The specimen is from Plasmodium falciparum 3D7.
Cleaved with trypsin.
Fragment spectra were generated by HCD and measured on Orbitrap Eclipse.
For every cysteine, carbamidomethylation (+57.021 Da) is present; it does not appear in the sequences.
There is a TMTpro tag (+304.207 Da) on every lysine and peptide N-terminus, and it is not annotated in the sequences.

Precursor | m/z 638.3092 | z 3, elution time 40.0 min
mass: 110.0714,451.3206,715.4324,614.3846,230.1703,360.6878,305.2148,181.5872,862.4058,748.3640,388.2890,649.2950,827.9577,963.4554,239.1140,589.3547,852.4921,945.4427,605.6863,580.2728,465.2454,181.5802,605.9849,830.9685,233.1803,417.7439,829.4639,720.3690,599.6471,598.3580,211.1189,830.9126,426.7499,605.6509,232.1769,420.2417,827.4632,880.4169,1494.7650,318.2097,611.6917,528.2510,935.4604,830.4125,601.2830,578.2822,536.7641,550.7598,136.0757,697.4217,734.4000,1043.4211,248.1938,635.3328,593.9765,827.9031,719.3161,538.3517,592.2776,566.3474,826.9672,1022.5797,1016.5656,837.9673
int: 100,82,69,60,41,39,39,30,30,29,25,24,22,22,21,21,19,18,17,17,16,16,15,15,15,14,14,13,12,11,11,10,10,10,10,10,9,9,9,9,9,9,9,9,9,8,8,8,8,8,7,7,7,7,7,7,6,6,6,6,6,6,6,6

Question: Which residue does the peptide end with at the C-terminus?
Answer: Lysine, symbol K.

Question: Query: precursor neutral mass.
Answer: M = (m/z − 1.00728) × 3 = 1911.906 Da.

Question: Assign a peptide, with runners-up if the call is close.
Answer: CDS(ph)VNTHTYK (confidence 99%)

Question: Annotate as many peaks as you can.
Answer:
110.0714 immonium H
136.0757 immonium Y
211.1189 internal-TH-CO
239.1140 internal-TH
305.2148 tag ion
417.7439 y4-H2O²⁺
426.7499 y4²⁺
451.3206 y1
465.2454 b1
550.7598 b7-H3PO4²⁺
580.2728 b2
601.2830 b8-H3PO4²⁺
605.6509 precursor-H3PO4³⁺
605.9849 precursor-H3PO4³⁺ M+1
614.3846 y2
649.2950 b3-H3PO4
697.4217 y3-H2O
715.4324 y3
748.3640 b4-H3PO4
852.4921 y4
862.4058 b5-H3PO4
963.4554 b6-H3PO4
1043.4211 b6-H2O

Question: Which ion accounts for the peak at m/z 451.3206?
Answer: The identity of the m/z 451.3206 peak is y1: the last residue (K), charge 1+.